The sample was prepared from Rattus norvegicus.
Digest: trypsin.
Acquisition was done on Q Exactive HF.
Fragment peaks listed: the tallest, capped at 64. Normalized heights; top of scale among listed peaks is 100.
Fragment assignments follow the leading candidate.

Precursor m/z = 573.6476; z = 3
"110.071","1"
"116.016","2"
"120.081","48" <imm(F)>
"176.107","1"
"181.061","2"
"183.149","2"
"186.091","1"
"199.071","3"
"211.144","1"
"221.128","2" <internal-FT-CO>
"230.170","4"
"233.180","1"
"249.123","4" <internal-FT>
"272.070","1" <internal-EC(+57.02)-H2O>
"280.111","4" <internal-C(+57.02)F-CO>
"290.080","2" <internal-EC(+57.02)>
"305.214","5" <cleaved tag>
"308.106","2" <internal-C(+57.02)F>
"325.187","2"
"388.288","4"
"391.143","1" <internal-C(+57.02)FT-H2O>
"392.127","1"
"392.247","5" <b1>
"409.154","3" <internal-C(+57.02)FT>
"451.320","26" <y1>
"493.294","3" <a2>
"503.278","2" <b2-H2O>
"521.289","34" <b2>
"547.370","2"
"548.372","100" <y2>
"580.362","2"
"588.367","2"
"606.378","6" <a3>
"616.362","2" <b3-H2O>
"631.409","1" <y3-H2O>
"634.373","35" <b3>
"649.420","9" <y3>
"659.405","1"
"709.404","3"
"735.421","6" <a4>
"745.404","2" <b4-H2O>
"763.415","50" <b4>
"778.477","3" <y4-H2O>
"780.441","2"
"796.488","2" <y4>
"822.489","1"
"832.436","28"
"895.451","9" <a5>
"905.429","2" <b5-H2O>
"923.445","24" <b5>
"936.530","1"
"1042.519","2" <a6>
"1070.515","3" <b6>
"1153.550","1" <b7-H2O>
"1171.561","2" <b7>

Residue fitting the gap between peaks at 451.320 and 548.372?
The interval measures 97.052 and matches proline (P), residue mass 97.053.

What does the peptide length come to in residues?
Number of residues: 9.

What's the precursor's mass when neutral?
Take the m/z, subtract 1.00728, multiply what remains by 3, and you get 1717.921 Da.

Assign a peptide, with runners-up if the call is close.
(+304.21)-SEIEC(+57.02)FTPK(+304.21) (near certain)

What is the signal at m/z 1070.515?
m/z 1070.515 is labelled b6, which refers to the first 6 residues (SEIECF), charge 1+.